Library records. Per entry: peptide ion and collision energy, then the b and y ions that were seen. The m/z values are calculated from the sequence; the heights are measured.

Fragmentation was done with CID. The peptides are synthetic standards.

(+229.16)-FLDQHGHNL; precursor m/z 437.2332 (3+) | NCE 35
246.145 -> I=71 y2,
289.146 -> I=71 y5++,
353.175 -> I=347 y6++,
377.239 -> I=20 b1,
383.204 -> I=20 y3,
410.688 -> I=20 y7++,
440.225 -> I=10 y4,
464.248 -> I=31 b6++,
490.323 -> I=41 b2,
532.777 -> I=326 b7++,
577.284 -> I=92 y5,
589.799 -> I=673 b8++,
605.350 -> I=999 b3,
733.408 -> I=92 b4,
927.489 -> I=20 b6

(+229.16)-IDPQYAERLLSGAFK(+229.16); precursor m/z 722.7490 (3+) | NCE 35
343.254 -> I=20 b1,
376.276 -> I=20 y1,
458.281 -> I=380 b2,
523.344 -> I=20 y2,
560.856 -> I=50 y8++,
601.822 -> I=30 b8++,
651.403 -> I=30 y4,
683.393 -> I=10 b4,
714.906 -> I=20 b10++,
738.435 -> I=40 y5,
742.427 -> I=10 y11++,
822.451 -> I=10 b13++,
846.456 -> I=40 b5,
851.519 -> I=20 y6,
854.983 -> I=999 y13++,
895.986 -> I=10 b14++,
912.496 -> I=50 y14++,
917.493 -> I=10 b6,
964.603 -> I=20 y7,
1046.536 -> I=10 b7

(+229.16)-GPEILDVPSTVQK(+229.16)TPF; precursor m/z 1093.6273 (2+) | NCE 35
513.287 -> I=160 b3,
626.371 -> I=110 b4,
666.890 -> I=10 y10++,
721.445 -> I=50 y4,
724.403 -> I=30 y11++,
739.455 -> I=100 b5,
780.945 -> I=30 y12++,
837.487 -> I=30 y13++,
849.503 -> I=90 y5,
854.482 -> I=999 b6,
902.009 -> I=30 y14++,
912.038 -> I=350 b13++,
948.572 -> I=180 y6,
950.535 -> I=30 y15++,
953.551 -> I=739 b7,
962.561 -> I=709 b14++,
1011.088 -> I=360 b15++,
1049.619 -> I=190 y7,
1050.603 -> I=100 b8,
1136.651 -> I=30 y8,
1137.635 -> I=40 b9,
1233.704 -> I=529 y9,
1238.683 -> I=20 b10,
1332.772 -> I=390 y10,
1337.751 -> I=40 b11,
1447.799 -> I=80 y11,
1465.810 -> I=40 b12,
1560.883 -> I=70 y12,
1673.968 -> I=40 y13,
1900.063 -> I=20 y15

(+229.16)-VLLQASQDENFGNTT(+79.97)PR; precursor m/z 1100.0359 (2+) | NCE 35
329.239 -> I=130 b1,
442.323 -> I=430 b2,
453.186 -> I=40 y3,
554.233 -> I=100 y4,
555.407 -> I=450 b3,
558.229 -> I=50 y9++,
615.743 -> I=30 y10++,
668.276 -> I=80 y5,
679.772 -> I=230 y11++,
683.465 -> I=599 b4,
723.288 -> I=50 y12++,
725.298 -> I=190 y6,
754.502 -> I=460 b5,
758.807 -> I=30 y13++,
822.836 -> I=50 y14++,
841.534 -> I=170 b6,
872.366 -> I=190 y7,
879.378 -> I=40 y15++,
935.920 -> I=90 y16++,
969.593 -> I=310 b7,
986.409 -> I=330 y8,
1084.620 -> I=999 b8,
1115.452 -> I=150 y9,
1213.663 -> I=380 b9,
1230.479 -> I=210 y10,
1327.706 -> I=230 b10,
1358.537 -> I=30 y11,
1445.569 -> I=230 y12,
1474.774 -> I=330 b11,
1516.606 -> I=200 y13,
1531.795 -> I=140 b12,
1644.665 -> I=20 y14,
1645.838 -> I=190 b13,
1746.886 -> I=120 b14,
1757.749 -> I=100 y15,
1870.833 -> I=140 y16,
1927.900 -> I=30 b15

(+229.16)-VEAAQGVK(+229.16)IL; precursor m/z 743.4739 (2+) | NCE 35
329.239 -> I=120 b1,
458.281 -> I=240 b2,
514.837 -> I=10 y8++,
529.318 -> I=140 b3,
600.355 -> I=170 b4,
602.444 -> I=180 y3,
621.385 -> I=999 b8++,
677.927 -> I=679 b9++,
701.512 -> I=50 y4,
728.414 -> I=160 b5,
758.534 -> I=190 y5,
785.435 -> I=110 b6,
884.504 -> I=140 b7,
886.592 -> I=120 y6,
957.629 -> I=170 y7,
1028.667 -> I=220 y8,
1157.709 -> I=230 y9